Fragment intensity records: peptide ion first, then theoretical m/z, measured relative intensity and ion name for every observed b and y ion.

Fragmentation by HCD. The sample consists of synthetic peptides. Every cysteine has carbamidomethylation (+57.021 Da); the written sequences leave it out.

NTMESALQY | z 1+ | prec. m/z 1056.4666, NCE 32
pico 182.08 intens. 5 (y1)
pico 216.10 intens. 100 (b2)
pico 310.14 intens. 33 (y2)
pico 347.14 intens. 40 (b3)
pico 423.22 intens. 10 (y3)
pico 476.18 intens. 65 (b4)
pico 563.21 intens. 21 (b5)
pico 634.25 intens. 51 (b6)
pico 747.33 intens. 21 (b7)
pico 875.39 intens. 3 (b8)

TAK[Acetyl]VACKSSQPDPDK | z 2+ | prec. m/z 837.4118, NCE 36
pico 147.11 intens. 17 (y1)
pico 173.09 intens. 7 (b2)
pico 262.14 intens. 19 (y2)
pico 343.20 intens. 76 (b3)
pico 359.19 intens. 100 (y3)
pico 442.27 intens. 15 (b4)
pico 474.22 intens. 3 (y4)
pico 513.30 intens. 4 (b5)
pico 571.27 intens. 38 (y5)
pico 616.78 intens. 2 (y11 2+)
pico 666.32 intens. 2 (y12 2+)
pico 699.33 intens. 2 (y6)
pico 751.37 intens. 9 (y13 2+)
pico 786.36 intens. 7 (y7)
pico 786.89 intens. 2 (y14 2+)
pico 873.39 intens. 13 (y8)
pico 888.46 intens. 3 (b8)
pico 1001.49 intens. 9 (y9)
pico 1103.55 intens. 6 (b10)
pico 1161.52 intens. 13 (y10)
pico 1232.56 intens. 31 (y11)
pico 1315.63 intens. 4 (b12)
pico 1331.63 intens. 14 (y12)

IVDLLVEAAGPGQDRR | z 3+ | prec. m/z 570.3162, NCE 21
pico 213.16 intens. 16 (b2)
pico 328.19 intens. 7 (b3)
pico 331.22 intens. 2 (y2)
pico 393.20 intens. 2 (y7 2+)
pico 441.27 intens. 5 (b4)
pico 464.24 intens. 2 (y9 2+)
pico 528.76 intens. 6 (y10 2+)
pico 554.35 intens. 4 (b5)
pico 578.30 intens. 22 (y11 2+)
pico 634.84 intens. 19 (y12 2+)
pico 691.38 intens. 9 (y13 2+)
pico 748.89 intens. 100 (y14 2+)
pico 798.43 intens. 13 (y15 2+)

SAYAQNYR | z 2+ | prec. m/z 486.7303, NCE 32
pico 159.08 intens. 16 (b2)
pico 175.12 intens. 7 (y1)
pico 290.65 intens. 1 (y4 2+)
pico 322.14 intens. 10 (b3)
pico 326.16 intens. 1 (y5 2+)
pico 338.18 intens. 6 (y2)
pico 393.18 intens. 1 (b4)
pico 407.70 intens. 6 (y6 2+)
pico 452.23 intens. 18 (y3)
pico 580.28 intens. 52 (y4)
pico 651.32 intens. 100 (y5)
pico 814.38 intens. 67 (y6)
pico 885.42 intens. 3 (y7)

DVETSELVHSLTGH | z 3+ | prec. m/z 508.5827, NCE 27
pico 156.08 intens. 27 (y1)
pico 215.10 intens. 29 (b2)
pico 344.15 intens. 8 (b3)
pico 375.70 intens. 6 (y7 2+)
pico 432.24 intens. 6 (y8 2+)
pico 496.76 intens. 8 (y9 2+)
pico 514.26 intens. 6 (y5)
pico 540.28 intens. 28 (y10 2+)
pico 590.80 intens. 51 (y11 2+)
pico 651.32 intens. 15 (y6)
pico 655.32 intens. 100 (y12 2+)
pico 656.33 intens. 14 (b12 2+)
pico 750.39 intens. 12 (y7)